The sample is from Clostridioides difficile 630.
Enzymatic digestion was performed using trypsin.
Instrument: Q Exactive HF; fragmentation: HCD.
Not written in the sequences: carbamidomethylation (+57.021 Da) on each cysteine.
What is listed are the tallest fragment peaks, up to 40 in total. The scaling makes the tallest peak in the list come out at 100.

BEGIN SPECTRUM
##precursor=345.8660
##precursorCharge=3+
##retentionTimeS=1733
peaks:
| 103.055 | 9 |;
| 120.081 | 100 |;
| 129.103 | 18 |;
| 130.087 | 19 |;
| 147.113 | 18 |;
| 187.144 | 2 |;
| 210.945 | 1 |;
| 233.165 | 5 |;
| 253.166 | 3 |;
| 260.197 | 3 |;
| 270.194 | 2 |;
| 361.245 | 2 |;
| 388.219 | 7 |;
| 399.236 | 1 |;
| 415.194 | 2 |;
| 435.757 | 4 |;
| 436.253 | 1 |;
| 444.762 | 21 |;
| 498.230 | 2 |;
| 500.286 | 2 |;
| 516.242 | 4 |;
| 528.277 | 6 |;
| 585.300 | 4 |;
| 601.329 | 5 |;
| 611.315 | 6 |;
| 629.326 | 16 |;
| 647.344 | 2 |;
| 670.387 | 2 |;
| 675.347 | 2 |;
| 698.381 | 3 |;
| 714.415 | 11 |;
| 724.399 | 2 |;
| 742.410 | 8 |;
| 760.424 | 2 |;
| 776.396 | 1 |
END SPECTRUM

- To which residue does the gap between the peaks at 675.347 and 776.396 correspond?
  The step is 101.049; threonine (T) has residue mass 101.048 and matches it.

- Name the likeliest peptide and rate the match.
  FLREETLK (0.99)

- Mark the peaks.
  120.081 [imm(F)], 129.103 [y1-H2O], 130.087 [y1-NH3], 147.113 [y1], 233.165 [a2], 260.197 [y2], 270.194 [LR internal], 361.245 [y3], 388.219 [y6²⁺], 399.236 [LRE internal], 415.194 [REE internal], 435.757 [y7-H2O²⁺], 436.253 [y7-NH3²⁺], 444.762 [y7²⁺], 516.242 [REET internal], 528.277 [LREE internal], 675.347 [b5], 776.396 [b6]

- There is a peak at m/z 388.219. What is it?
  m/z 388.219 is due to y6²⁺, that is, the last 6 residues (REETLK), charge 2+.

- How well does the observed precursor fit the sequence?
  +0.1 ppm, based on a calculated m/z of 345.8660.

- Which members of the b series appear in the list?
  b5 and b6.

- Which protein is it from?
  Phosphoribosylaminoimidazole-succinocarboxamide synthase (purC, Q18CV5), residues 146 to 153.